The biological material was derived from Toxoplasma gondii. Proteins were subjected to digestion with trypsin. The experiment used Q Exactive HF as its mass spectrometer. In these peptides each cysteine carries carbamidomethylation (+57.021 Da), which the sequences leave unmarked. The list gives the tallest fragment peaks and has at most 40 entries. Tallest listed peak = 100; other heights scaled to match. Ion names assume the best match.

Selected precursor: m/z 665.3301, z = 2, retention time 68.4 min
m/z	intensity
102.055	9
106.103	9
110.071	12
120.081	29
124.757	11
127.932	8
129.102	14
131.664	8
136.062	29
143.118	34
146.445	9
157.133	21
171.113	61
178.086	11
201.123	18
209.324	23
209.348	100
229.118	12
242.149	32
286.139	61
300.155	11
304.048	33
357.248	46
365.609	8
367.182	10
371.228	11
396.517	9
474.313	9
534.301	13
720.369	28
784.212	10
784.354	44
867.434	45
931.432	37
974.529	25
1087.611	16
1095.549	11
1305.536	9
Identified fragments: imm. F at 120.08, a_2 at 143.12, b_2 at 171.11, b_3 at 286.14, int(ADL) at 300.16, y_4-CH4SO at 534.30, y_6-CH4SO at 720.37, y_6 at 784.35, y_7-CH4SO at 867.43, y_7 at 931.43, y_9-CH4SO at 1095.55
Potential peptides:
  VADLFADM(ox)YLR - highly likely
Molecular formula: C60H92N14O18S | Theoretical neutral mass: 1328.6435 Da | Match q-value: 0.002 | Source protein: Rhoptry neck protein RON3 (RON3, S8EX30) | Location: 154-164 | Organism: Toxoplasma gondii | Stretches of unproven order: V1-A2, A6-R11